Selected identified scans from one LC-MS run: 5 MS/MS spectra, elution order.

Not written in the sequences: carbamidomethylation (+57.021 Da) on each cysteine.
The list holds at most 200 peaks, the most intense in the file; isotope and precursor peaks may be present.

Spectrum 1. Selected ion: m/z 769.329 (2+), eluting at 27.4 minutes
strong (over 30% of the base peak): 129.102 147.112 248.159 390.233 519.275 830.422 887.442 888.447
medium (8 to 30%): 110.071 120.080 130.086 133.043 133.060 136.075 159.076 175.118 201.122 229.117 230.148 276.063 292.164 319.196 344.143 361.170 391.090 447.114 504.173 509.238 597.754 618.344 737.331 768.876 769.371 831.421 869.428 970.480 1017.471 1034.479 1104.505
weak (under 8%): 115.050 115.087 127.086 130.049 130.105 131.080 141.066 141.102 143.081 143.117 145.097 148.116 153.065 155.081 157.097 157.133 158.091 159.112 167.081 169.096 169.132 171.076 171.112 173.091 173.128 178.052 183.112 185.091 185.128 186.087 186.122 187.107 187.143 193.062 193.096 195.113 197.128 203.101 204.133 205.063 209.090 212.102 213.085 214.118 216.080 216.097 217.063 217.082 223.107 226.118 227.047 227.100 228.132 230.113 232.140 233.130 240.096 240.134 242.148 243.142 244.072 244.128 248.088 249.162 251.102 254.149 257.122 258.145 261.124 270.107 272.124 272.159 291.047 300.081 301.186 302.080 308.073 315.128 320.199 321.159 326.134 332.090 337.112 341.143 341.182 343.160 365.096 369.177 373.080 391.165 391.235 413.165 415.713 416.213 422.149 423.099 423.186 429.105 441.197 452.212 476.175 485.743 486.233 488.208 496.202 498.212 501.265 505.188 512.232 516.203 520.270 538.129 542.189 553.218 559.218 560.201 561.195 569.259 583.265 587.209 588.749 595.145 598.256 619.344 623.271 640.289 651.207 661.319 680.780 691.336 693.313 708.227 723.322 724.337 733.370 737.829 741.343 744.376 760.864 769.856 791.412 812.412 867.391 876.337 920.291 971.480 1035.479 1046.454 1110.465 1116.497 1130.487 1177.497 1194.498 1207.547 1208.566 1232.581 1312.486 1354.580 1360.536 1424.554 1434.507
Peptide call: LDDCM(+15.99)GPDVEAATK
Confidence in the match: very high, 99%
Calculated mass: 1536.6436 Da
Backbone bonds with an ion: 13 of 13
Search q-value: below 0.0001
Fragment matches: internal AA-CO = 115.087 | internal GP-CO = 127.086 | y1-H2O = 129.102 | y1-NH3 = 130.086 | y1-H2O iso1 = 130.105 | imm C(cam) = 133.043 | internal AA = 143.081 | internal AT-CO = 145.097 | y1 = 147.112 | y1 iso1 = 148.116 | internal GP = 155.081 | internal AT = 173.091 | internal PD-CO = 185.091 | a2 = 201.122 | internal M(+15.99)G = 205.063 | internal PD = 213.085 | internal AAT-H2O = 226.118 | b2 = 229.117 | y2-H2O = 230.148 | internal AAT = 244.128 | y2 = 248.159 | y2 iso1 = 249.162 | internal GPD = 270.107 | internal EAA = 272.124 | internal DC = 276.063 | y3-H2O = 301.186 | internal CM(+15.99) = 308.073 | y3 = 319.196 | y3 iso1 = 320.199 | b3-H2O = 326.134 | b3 = 344.143 | internal CM(+15.99)G = 365.096 | internal GPDV = 369.177 | y4 = 390.233 | internal DDC = 391.090 | y4 iso1 = 391.235 | y8(2+) = 415.713 | y8(2+) iso1 = 416.213 | internal DCM(+15.99) = 423.099 | internal PDVE = 441.197 | a4 = 476.175 | y5-H2O = 501.265 | b4 = 504.173 | internal PDVEA = 512.232 | y5 = 519.275 | internal PDVEAA = 583.265 | b5-CH4SO = 587.209 | y11-H2O(2+) = 588.749 | y11(2+) = 597.754 | y11(2+) iso1 = 598.256 | y6 = 618.344 | y6 iso1 = 619.344 | b5 = 651.207 | b6 = 708.227 | y7 = 733.370 | precursor-CH4SO(2+) = 737.331 | precursor-CH4SO(2+) iso1 = 737.829 | y8-H2O = 812.412 | y8 = 830.422 | y8 iso1 = 831.421 | y9-H2O = 869.428 | y9 = 887.442 | y9 iso1 = 888.447 | y10-CH4SO = 970.480 | y10-CH4SO iso1 = 971.480 | y10 = 1034.479 | y10 iso1 = 1035.479 | y11 = 1194.498 | y13 = 1424.554

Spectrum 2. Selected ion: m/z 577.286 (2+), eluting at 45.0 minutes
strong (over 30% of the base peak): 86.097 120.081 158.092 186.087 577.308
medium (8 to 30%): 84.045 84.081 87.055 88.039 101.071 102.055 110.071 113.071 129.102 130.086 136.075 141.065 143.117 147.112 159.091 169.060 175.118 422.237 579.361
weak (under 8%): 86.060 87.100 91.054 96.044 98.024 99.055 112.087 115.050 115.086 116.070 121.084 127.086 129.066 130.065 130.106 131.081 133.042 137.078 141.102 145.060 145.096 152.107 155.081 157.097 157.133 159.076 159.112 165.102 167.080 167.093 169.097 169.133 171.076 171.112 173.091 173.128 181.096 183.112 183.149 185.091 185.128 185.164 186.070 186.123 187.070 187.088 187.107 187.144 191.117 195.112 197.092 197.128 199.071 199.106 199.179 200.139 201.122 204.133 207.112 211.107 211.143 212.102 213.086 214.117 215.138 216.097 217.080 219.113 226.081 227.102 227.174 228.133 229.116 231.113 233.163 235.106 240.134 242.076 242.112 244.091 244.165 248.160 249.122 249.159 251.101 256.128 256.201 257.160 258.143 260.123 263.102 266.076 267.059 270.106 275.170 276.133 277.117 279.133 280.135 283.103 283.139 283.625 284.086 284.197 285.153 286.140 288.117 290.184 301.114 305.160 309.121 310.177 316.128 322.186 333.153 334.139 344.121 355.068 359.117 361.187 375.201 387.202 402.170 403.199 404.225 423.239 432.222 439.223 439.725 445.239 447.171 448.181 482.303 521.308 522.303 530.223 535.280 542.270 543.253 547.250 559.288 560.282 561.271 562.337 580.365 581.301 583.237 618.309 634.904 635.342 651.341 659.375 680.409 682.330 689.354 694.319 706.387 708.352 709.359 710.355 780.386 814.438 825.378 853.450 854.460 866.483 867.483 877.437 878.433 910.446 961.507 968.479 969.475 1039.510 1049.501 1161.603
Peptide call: NADFANVFQK
Confidence in the match: very high, 99%
Calculated mass: 1152.5564 Da
Backbone bonds with an ion: 9 of 9
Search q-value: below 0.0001
Fragment matches: imm Q-NH3 = 84.045 | imm K-NH3 = 84.081 | a1 = 87.055 | imm D = 88.039 | imm Q = 101.071 | imm F = 120.081 | imm F iso1 = 121.084 | y1-H2O = 129.102 | y1-NH3 = 130.086 | y1-H2O iso1 = 130.106 | y1 = 147.112 | a2 = 158.092 | b2-NH3 = 169.060 | b2 = 186.087 | b2 iso1 = 187.088 | y2-H2O = 257.160 | y2-NH3 = 258.143 | y2 = 275.170 | b3-H2O = 283.103 | b3-NH3 = 284.086 | internal ANV = 285.153 | b3 = 301.114 | internal FAN = 333.153 | internal ADF = 334.139 | internal NVF = 361.187 | internal VFQ = 375.201 | y3-H2O = 404.225 | y3 = 422.237 | y3 iso1 = 423.239 | internal FANV = 432.222 | b4 = 448.181 | y4 = 521.308 | y5 = 635.342 | y6-NH3 = 689.354 | y6 = 706.387 | y7 = 853.450 | y7 iso1 = 854.460 | y8 = 968.479 | y8 iso1 = 969.475 | y9 = 1039.510

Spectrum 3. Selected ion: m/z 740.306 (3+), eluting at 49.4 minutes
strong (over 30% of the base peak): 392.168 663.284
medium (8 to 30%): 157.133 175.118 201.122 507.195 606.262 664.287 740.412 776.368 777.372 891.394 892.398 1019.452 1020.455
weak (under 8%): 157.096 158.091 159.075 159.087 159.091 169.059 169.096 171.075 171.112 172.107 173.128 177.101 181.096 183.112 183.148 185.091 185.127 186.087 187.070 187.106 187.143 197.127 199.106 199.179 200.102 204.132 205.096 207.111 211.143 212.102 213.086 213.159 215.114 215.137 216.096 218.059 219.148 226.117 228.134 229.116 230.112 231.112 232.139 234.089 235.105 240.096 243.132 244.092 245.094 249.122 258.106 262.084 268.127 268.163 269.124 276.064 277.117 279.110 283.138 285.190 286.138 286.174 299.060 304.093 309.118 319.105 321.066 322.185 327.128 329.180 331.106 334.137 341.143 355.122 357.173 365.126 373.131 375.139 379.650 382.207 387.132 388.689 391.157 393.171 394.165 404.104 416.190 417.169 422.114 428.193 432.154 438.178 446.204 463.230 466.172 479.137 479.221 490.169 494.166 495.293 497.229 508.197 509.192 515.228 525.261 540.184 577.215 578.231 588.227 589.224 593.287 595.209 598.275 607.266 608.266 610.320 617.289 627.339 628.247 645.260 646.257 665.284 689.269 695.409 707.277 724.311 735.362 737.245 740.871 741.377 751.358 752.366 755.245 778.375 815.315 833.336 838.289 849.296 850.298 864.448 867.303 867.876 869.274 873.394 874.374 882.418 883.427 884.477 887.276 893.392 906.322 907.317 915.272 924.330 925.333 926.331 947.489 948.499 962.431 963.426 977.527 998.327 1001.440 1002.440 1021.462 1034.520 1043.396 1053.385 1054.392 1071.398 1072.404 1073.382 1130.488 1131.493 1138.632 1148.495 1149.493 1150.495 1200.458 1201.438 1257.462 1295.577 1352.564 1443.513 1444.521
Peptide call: ALTCCTCGFEGADLGVDCGR
Confidence in the match: very high, 99%
Calculated mass: 2217.8911 Da
Backbone bonds with an ion: 17 of 19
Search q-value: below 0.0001
Fragment matches: internal GV = 157.096 | a2 = 157.133 | y1-NH3 = 158.091 | internal EG-CO = 159.075 | internal EG-H2O = 169.059 | internal LG = 171.112 | y1 = 175.118 | internal GF-CO = 177.101 | b2 = 185.127 | internal EG = 187.070 | internal LT-CO = 187.143 | internal LT-H2O = 197.127 | internal DL-CO = 201.122 | internal GF = 205.096 | y2-NH3 = 215.114 | internal LT = 215.137 | internal CG = 218.059 | internal DL = 229.116 | y2 = 232.139 | internal TC-CO = 234.089 | internal EGA-H2O = 240.096 | internal GAD = 244.092 | internal GAD iso1 = 245.094 | internal FE-CO = 249.122 | internal EGA = 258.106 | internal TC = 262.084 | b3-H2O = 268.163 | internal DC = 276.064 | internal FE = 277.117 | internal DLG = 286.138 | b3 = 286.174 | internal TCG = 319.105 | internal CC = 321.066 | internal GFE = 334.137 | internal GADL = 357.173 | internal CGF = 365.126 | internal EGAD = 373.131 | y3-NH3 = 375.139 | y7(2+) = 388.689 | internal GFEG = 391.157 | y3 = 392.168 | y3 iso1 = 393.171 | internal TCC-H2O = 404.104 | internal TCC = 422.114 | b4-H2O = 428.193 | internal GVDC = 432.154 | b4 = 446.204 | internal TCGF = 466.172 | internal CTCG = 479.137 | y4-NH3 = 490.169 | internal CGFE = 494.166 | y4 = 507.195 | y4 iso1 = 508.197 | b5-H2O = 588.227 | y5 = 606.262 | y5 iso1 = 607.266 | y5 iso2 = 608.266 | y6-NH3 = 646.257 | y6 = 663.284 | y6 iso1 = 664.287 | y6 iso2 = 665.284 | b6-H2O = 689.269 | b6 = 707.277 | y7 = 776.368 | y7 iso1 = 777.372 | y7 iso2 = 778.375 | b7-H2O = 849.296 | b7-H2O iso1 = 850.298 | b7 = 867.303 | y8-NH3 = 874.374 | y8 = 891.394 | y8 iso1 = 892.398 | b8-H2O = 906.322 | b8-H2O iso1 = 907.317 | b8 = 924.330 | b8 iso1 = 925.333 | b8 iso2 = 926.331 | y9 = 962.431 | y10-H2O = 1001.440 | y10-H2O iso1 = 1002.440 | y10 = 1019.452 | y10 iso1 = 1020.455 | y10 iso2 = 1021.462 | b9-H2O = 1053.385 | b9-H2O iso1 = 1054.392 | b9 = 1071.398 | b9 iso1 = 1072.404 | y11-H2O = 1130.488 | y11-H2O iso1 = 1131.493 | y11 = 1148.495 | y11 iso1 = 1149.493 | y11 iso2 = 1150.495 | b11 = 1257.462 | b13 = 1443.513 | b13 iso1 = 1444.521

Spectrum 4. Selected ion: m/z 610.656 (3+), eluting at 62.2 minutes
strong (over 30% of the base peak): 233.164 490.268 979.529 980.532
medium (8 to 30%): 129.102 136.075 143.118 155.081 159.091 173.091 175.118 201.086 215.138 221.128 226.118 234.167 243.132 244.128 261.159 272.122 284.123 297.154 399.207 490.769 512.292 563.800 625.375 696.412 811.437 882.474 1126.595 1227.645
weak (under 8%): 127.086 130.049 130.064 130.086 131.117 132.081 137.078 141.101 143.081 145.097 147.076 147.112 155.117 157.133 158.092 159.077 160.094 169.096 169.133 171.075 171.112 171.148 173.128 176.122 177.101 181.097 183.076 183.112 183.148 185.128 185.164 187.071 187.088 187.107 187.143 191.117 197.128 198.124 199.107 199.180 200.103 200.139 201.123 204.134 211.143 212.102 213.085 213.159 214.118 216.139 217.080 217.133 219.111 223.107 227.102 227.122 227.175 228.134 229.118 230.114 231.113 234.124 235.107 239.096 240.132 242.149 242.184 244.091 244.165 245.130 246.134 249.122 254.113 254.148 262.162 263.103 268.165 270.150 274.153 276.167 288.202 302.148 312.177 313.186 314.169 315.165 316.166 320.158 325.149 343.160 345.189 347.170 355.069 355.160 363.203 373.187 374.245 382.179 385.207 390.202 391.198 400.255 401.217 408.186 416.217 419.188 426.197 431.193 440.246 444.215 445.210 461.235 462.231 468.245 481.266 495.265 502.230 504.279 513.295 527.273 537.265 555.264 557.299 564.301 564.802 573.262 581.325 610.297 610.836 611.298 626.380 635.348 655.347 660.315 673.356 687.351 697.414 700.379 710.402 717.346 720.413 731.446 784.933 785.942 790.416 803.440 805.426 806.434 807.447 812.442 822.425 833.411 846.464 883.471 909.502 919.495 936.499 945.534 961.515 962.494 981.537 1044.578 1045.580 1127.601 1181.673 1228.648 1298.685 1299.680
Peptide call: FLEAAATFPADALLSHR
Confidence in the match: very high, 99%
Calculated mass: 1828.9472 Da
Backbone bonds with an ion: 15 of 16
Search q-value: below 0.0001
Fragment matches: internal PA-CO = 141.101 | internal AA = 143.081 | internal AT-CO = 145.097 | internal AT-H2O = 155.081 | internal AL-CO = 157.133 | y1-NH3 = 158.092 | internal AD-CO = 159.077 | internal PA = 169.096 | internal AT = 173.091 | internal LS-CO = 173.128 | y1 = 175.118 | y1 iso1 = 176.122 | internal EA-H2O = 183.076 | internal LS-H2O = 183.112 | internal AL = 185.128 | internal AD = 187.071 | internal LL-CO = 199.180 | internal EA = 201.086 | internal LS = 201.123 | internal AAA = 214.118 | internal LE-CO = 215.138 | internal LE-CO iso1 = 216.139 | internal TF-CO = 221.128 | internal AAT-H2O = 226.118 | internal AAT-H2O iso1 = 227.122 | internal LL = 227.175 | internal TF-H2O = 231.113 | a2 = 233.164 | a2 iso1 = 234.167 | internal LE = 243.132 | internal AAT = 244.128 | internal AAT iso1 = 245.130 | internal AAT iso2 = 246.134 | internal TF = 249.122 | internal EAA-H2O = 254.113 | b2 = 261.159 | b2 iso1 = 262.162 | internal EAA = 272.122 | internal PAD = 284.123 | internal ATF-H2O = 302.148 | y2 = 312.177 | internal LEA = 314.169 | internal AAAT = 315.165 | internal FPA = 316.166 | internal ATF = 320.158 | internal EAAA = 343.160 | internal PADA = 355.160 | y3-NH3 = 382.179 | internal LEAA = 385.207 | b3 = 390.202 | internal AATF = 391.198 | y3 = 399.207 | internal FPAD = 431.193 | b4 = 461.235 | internal PADAL = 468.245 | y9-H2O(2+) = 481.266 | y9(2+) = 490.268 | y9(2+) iso1 = 490.769 | y4-NH3 = 495.265 | y4 = 512.292 | y4 iso1 = 513.295 | y10(2+) = 563.800 | y10(2+) iso1 = 564.301 | y10(2+) iso2 = 564.802 | internal PADALL = 581.325 | y5 = 625.375 | y5 iso1 = 626.380 | y6 = 696.412 | y6 iso1 = 697.414 | y7 = 811.437 | y7 iso1 = 812.442 | b8-H2O = 833.411 | y8 = 882.474 | y8 iso1 = 883.471 | y9-H2O = 961.515 | y9-NH3 = 962.494 | y9 = 979.529 | y9 iso1 = 980.532 | y9 iso2 = 981.537 | y10 = 1126.595 | y10 iso1 = 1127.601 | y11 = 1227.645 | y11 iso1 = 1228.648 | y12 = 1298.685 | y12 iso1 = 1299.680

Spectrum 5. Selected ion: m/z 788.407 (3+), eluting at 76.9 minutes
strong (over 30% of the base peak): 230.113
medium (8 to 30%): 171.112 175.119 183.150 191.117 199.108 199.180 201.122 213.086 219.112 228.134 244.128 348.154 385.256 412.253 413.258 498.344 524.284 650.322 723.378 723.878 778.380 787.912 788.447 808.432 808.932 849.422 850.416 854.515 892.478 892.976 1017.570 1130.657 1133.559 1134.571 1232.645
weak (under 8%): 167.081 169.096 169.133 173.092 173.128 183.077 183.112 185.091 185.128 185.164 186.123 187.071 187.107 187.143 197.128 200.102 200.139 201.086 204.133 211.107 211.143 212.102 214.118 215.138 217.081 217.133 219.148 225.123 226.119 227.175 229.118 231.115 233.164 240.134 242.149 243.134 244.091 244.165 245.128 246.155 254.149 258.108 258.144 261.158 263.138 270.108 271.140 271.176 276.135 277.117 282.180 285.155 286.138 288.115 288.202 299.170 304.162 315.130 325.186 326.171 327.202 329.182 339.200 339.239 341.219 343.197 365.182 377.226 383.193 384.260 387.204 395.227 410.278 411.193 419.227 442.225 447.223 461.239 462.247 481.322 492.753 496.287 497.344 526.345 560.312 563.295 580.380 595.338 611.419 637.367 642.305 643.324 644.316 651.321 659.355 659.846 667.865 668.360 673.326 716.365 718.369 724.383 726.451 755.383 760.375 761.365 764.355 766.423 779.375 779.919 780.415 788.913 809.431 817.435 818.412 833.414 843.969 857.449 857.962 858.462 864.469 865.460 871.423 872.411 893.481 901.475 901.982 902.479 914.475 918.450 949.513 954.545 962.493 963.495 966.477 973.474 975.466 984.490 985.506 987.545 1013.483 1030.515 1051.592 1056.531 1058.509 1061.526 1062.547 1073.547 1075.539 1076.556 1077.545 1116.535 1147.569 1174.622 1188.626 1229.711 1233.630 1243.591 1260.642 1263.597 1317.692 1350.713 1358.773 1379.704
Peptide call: LNVDAETQLFVGNLAQSTTWR
Confidence in the match: very high, 99%
Calculated mass: 2362.1917 Da
Backbone bonds with an ion: 15 of 20
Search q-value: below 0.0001
Fragment matches: y1 = 175.119 | a2 = 200.139 | b2-NH3 = 211.107 | b2 = 228.134 | internal VGN = 271.140 | internal GNL = 285.155 | internal VDA = 286.138 | internal NLA = 299.170 | internal FVG = 304.162 | internal TQL-H2O = 325.186 | b3 = 327.202 | internal TQL = 343.197 | b4 = 442.225 | y4 = 563.295 | b6 = 642.305 | y5 = 650.322 | y5 iso1 = 651.321 | y6-H2O = 760.375 | y6-NH3 = 761.365 | y6 = 778.380 | y7 = 849.422 | b8 = 871.423 | y8 = 962.493 | y8 iso1 = 963.495 | b9-H2O = 966.477 | b9 = 984.490 | y9 = 1076.556 | y10-NH3 = 1116.535 | y10 = 1133.559 | y10 iso1 = 1134.571 | y11 = 1232.645 | y12 = 1379.704

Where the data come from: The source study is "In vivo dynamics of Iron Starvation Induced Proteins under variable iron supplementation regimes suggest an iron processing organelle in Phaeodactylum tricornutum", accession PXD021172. Source organism: Phaeodactylum tricornutum. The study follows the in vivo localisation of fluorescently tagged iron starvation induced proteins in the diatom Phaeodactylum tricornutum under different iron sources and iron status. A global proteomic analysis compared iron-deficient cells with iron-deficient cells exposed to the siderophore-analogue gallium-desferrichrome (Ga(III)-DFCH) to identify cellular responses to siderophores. Recorded for this sample: material: cells. Digested with trypsin. Note that the instrument was Q Exactive Plus.